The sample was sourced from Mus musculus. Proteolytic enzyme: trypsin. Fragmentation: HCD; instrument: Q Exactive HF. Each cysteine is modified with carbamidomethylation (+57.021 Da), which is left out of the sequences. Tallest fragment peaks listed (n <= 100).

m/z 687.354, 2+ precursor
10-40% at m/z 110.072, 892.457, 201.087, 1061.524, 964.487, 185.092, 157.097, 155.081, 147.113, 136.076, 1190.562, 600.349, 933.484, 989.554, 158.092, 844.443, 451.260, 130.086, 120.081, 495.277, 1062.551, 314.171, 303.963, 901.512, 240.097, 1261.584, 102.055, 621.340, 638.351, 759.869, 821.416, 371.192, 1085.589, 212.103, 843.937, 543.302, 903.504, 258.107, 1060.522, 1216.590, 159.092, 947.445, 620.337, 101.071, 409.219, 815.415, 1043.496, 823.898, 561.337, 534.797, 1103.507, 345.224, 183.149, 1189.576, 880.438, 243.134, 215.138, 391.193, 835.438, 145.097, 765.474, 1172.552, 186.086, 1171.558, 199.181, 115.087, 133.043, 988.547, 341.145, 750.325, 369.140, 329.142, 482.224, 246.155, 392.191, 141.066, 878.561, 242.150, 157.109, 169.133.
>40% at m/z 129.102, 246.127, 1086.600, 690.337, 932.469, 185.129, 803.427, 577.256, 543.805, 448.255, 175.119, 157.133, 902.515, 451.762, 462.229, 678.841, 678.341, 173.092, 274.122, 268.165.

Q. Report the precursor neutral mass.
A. 1372.693 Da [(m/z − 1.00728) × 2].

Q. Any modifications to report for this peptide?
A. No, none to report.

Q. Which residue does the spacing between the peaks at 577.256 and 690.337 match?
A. The two peaks differ by 113.081; this matches leucine or isoleucine (L/I), residue mass 113.084.

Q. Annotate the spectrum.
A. y1 at 175.119, y3 at 391.193, y4 at 462.229, y5 at 577.256, y6 at 690.337, y7 at 803.427, y8 at 932.469, y9 at 1060.522, y10 at 1189.576, b2 at 185.129, b3 at 314.171, y1-H2O at 157.109, y1-NH3 at 158.092, y9-NH3 at 1043.496, y10-H2O at 1171.558, y10-NH3 at 1172.552, a2 at 157.133, precursor-H2O^2+ at 678.341, precursor-NH3^2+ at 678.841, QEL internal at 371.192, imm Q at 101.071, imm E at 102.055

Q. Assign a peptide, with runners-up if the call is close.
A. IAEQELLDASER
How sure: 90%
Likely also present: ATLPSPDKLPGFK, charge 2, m/z 685.89; its peaks: y1 at 147.113, b2 at 173.092, y4 at 448.255, y5 at 561.337, y8 at 901.512, y9 at 988.547